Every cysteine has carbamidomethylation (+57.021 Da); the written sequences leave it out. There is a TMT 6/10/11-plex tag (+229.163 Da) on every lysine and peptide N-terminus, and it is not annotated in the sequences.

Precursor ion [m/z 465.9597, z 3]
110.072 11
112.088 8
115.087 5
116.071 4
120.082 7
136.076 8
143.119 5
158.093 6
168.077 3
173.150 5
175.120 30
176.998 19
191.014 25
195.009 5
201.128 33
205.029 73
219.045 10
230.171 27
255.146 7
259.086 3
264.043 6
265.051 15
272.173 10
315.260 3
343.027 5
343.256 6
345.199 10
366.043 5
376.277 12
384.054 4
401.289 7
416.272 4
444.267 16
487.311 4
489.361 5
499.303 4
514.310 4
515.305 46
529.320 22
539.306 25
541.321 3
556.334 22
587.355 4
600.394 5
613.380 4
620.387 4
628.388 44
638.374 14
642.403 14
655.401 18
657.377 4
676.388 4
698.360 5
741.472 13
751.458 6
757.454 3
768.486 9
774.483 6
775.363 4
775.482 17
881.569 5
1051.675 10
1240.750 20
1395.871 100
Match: DVALLVGARPR
Assignment confidence: high, 99%
Close rivals: none found
Modified residues: only the fixed ones; Formula: C59[13C]4H111N18[15N]O16; Theoretical neutral mass: 1394.8561 Da; Mass error: +0.9 ppm; Intensity explained: 52%; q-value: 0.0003; Measured neutral mass: 1394.857 Da; Residues the ladder does not order: G7-R9
Identified fragments: y1 (175.120); y2 (272.173); y5 (556.334); y6 (655.401); y7 (768.486); y8 (881.569); y10 (1051.675); b1 (345.199); b2 (444.267); b3 (515.305); b4 (628.388); b5 (741.472); y1-NH3 (158.093); y2-NH3 (255.146); y5-NH3 (539.306); y6-NH3 (638.374); y7-NH3 (751.458); a2 (416.272); a3 (487.311); a4 (600.394); precursor (1395.871); imm(R-NH3) (112.088); tag ion (230.171)

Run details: Taxonomy: Cupriavidus necator H16. Sample conditions: strain: H16; material: cells. Peptides were produced with trypsin as the protease. The spectra were recorded on Q Exactive. These are deconvoluted peaks, so an ion of higher charge, the precursor included, can appear at its 1+ m/z.